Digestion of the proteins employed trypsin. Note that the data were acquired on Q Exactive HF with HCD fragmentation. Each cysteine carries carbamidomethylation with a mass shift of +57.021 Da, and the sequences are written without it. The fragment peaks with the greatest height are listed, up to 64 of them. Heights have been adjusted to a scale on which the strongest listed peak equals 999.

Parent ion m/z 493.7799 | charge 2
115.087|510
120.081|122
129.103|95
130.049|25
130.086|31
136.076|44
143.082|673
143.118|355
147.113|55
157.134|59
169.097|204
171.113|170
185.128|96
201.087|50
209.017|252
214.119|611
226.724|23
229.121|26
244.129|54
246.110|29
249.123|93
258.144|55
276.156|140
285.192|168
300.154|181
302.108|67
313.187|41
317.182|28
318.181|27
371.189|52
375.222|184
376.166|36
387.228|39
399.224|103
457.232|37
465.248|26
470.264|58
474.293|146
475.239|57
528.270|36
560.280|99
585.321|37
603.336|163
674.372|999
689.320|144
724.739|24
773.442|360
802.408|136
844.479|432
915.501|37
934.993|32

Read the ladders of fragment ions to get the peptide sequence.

Given a precursor m/z of 493.7799 and a charge of 2+, the neutral mass equals 985.545 Da.

y-ion ladder, read starting at the C-terminus, from H2O plus a proton (19.018):
y1 147.113: +128.095 = K
y2 276.156: +129.043 = E
y3 375.222: +99.066 = V
y4 474.293: +99.071 = V
y5 603.336: +129.043 = E
y6 674.372: +71.036 = A
y7 773.442: +99.070 = V
y8 844.479: +71.037 = A
MH+ exceeds the last y ion by 142.07, corresponding to maybe A + A

From the N-terminus, the b series, with one proton (1.007) as its origin:
b2 143.082: +142.075 = maybe A + A
b3 214.119: +71.037 = A
b4 313.187: +99.068 = V

Putting the steps together: <142.075>AVAEVVEK. This is not a full sequence.

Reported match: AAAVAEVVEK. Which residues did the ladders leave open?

142.075: AA, 142.074 by calculation
Total: 985.544 Da calculated, 985.545 Da from the precursor.

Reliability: 99%
What each peak is: 147.113 = y1, 276.156 = y2, 375.222 = y3, 474.293 = y4, 603.336 = y5, 674.372 = y6, 773.442 = y7, 387.228 = y7 2+, 844.479 = y8, 143.082 = b2, 214.119 = b3, 313.187 = b4, 129.103 = y1-H2O, 130.086 = y1-NH3, 258.144 = y2-H2O, 585.321 = y5-H2O, 115.087 = a2, 285.192 = a4, 143.118 = int AV-CO, 171.113 = int AV, 201.087 = int AE, 229.121 = int EV, 300.154 = int VAE, 399.224 = int VAEV, 457.232 = int EVVE